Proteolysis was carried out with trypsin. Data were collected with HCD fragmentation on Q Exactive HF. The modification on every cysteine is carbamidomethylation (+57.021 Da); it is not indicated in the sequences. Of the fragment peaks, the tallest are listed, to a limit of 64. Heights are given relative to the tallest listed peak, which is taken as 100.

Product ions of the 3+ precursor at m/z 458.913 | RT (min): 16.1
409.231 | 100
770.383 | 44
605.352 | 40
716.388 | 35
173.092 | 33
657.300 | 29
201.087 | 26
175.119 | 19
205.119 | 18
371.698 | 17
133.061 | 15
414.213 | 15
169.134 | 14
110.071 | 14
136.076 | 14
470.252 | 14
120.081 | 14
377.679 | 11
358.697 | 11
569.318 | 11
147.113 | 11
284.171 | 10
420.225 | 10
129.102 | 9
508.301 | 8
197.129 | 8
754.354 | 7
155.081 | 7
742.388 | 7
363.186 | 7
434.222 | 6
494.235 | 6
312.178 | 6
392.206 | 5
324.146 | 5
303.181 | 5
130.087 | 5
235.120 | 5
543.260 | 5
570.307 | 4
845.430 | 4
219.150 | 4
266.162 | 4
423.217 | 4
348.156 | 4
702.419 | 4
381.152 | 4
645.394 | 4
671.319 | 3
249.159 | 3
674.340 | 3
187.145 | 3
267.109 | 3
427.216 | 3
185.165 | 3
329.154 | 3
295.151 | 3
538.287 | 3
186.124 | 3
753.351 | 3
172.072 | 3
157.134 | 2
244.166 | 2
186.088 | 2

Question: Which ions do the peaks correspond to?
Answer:
175.119,y1 +R
312.178,y2 +H
409.231,y3 +P
205.119,y3++
508.301,y4 +V
605.352,y5 +P
303.181,y5++
414.213,b3 +YLH
543.260,b4 +E
657.300,b5 +N
329.154,b5++
770.383,b6 +I
434.222,b7++ +P
295.151,y2-NH3
392.206,y3-NH3
753.351,b6-NH3
249.159,a2
742.388,a6
169.134,internal PV-CO
197.129,internal PV
235.120,internal PH
267.109,internal HE
381.152,internal HEN
494.235,internal LHEN
110.071,imm(H)
136.076,imm(Y)

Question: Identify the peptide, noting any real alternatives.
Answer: YLHENIPVPHR (high, 99%)